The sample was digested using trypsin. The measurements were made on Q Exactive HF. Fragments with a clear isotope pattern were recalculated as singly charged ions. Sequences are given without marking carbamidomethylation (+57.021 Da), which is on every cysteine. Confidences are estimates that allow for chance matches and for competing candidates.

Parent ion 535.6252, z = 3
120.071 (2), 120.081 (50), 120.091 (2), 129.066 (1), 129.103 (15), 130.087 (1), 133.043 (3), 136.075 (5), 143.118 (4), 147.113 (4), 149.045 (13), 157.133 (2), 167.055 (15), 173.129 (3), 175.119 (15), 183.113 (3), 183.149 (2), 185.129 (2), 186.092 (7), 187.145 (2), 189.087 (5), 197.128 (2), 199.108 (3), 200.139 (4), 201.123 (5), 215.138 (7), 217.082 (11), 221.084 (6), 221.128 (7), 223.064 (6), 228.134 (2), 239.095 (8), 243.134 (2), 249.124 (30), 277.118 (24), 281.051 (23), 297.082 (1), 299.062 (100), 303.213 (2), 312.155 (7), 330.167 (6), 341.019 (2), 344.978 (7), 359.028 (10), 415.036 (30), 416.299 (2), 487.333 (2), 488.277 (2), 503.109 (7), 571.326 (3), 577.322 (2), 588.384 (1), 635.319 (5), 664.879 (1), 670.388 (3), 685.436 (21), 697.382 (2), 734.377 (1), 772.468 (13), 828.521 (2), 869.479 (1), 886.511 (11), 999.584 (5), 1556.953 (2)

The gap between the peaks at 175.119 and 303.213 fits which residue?
Measured gap 128.094 versus residue mass 128.095: a match to lysine (K).

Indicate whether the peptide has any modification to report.
No reportable modification.

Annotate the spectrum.
y1 +R 175.119
y2 +K 303.213
y3 +L 416.299
y4 +A 487.333
y5 +T 588.384
y6 +P 685.436
y7 +S 772.468
y8 +N 886.511
y12++ 664.879
b2 +FE 277.118
y3-NH3++ 200.139
y8-NH3 869.479
a2 249.124
internal-EIS-H2O 312.155
internal-EIS 330.167
F immonium 120.081

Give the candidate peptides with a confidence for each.
1. FEISELNSPTALKR (firm, 99%)

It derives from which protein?
PX domain-containing protein (BJF96_g2084, A0A2J8CBV4), residues 64 to 77.

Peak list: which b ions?
b2.

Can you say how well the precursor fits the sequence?
The m/z should be 535.6263 in theory, so the error is -2.0 ppm.